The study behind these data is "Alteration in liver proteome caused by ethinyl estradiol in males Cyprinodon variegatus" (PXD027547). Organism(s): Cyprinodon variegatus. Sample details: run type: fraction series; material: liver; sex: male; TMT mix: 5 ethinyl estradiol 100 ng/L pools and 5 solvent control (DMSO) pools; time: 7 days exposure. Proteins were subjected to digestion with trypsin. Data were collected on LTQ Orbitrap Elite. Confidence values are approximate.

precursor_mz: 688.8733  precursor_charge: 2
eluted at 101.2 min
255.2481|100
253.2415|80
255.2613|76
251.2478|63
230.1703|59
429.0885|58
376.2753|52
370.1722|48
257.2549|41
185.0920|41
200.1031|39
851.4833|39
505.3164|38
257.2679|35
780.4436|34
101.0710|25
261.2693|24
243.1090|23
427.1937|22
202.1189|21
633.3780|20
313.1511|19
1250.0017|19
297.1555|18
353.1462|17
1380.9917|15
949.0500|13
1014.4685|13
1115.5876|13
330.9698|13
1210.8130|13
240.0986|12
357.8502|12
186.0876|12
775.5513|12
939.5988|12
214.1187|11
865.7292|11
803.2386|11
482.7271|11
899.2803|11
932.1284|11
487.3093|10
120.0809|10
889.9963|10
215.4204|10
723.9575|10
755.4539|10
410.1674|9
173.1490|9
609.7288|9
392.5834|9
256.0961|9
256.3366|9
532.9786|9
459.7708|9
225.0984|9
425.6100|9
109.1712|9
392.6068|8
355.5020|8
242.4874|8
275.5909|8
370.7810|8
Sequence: [Acetyl]-AAQGGVAFQEK[TMT6plex]
Match probability: 0.99
PTMs: acetylation on the N-terminus and a TMT 6/10/11-plex tag on K11 | Mass error: +1.6 ppm | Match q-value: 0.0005 | Protein match: Coiled-coil-helix-coiled-coil-helix domain containing 1 (A0A3Q2CR93) | Order taken from the database: A1-A2
Peaks accounted for:
255.2481|100 ?
253.2415|80 ?
255.2613|76 ?
251.2478|63 ?
230.1703|59 cleaved tag
429.0885|58 ?
376.2753|52 y1
370.1722|48 b4
257.2549|41 ?
185.0920|41 b2
200.1031|39 ?
851.4833|39 y5
505.3164|38 y2
257.2679|35 ?
780.4436|34 y4
101.0710|25 immonium Q
261.2693|24 ?
243.1090|23 int. QGG
427.1937|22 b5
202.1189|21 ?
633.3780|20 y3
313.1511|19 b3
1250.0017|19 ?
297.1555|18 ?
353.1462|17 b4-NH3
1380.9917|15 ?
949.0500|13 ?
1014.4685|13 ?
1115.5876|13 ?
330.9698|13 ?
1210.8130|13 ?
240.0986|12 ?
357.8502|12 ?
186.0876|12 ?
775.5513|12 ?
939.5988|12 ?
214.1187|11 int. GGV
865.7292|11 ?
803.2386|11 ?
482.7271|11 ?
899.2803|11 ?
932.1284|11 ?
487.3093|10 y2-H2O
120.0809|10 immonium F
889.9963|10 ?
215.4204|10 ?
723.9575|10 ?
755.4539|10 ?
410.1674|9 b5-NH3
173.1490|9 ?
609.7288|9 ?
392.5834|9 ?
256.0961|9 ?
256.3366|9 ?
532.9786|9 ?
459.7708|9 ?
225.0984|9 ?
425.6100|9 ?
109.1712|9 ?
392.6068|8 ?
355.5020|8 ?
242.4874|8 ?
275.5909|8 ?
370.7810|8 ?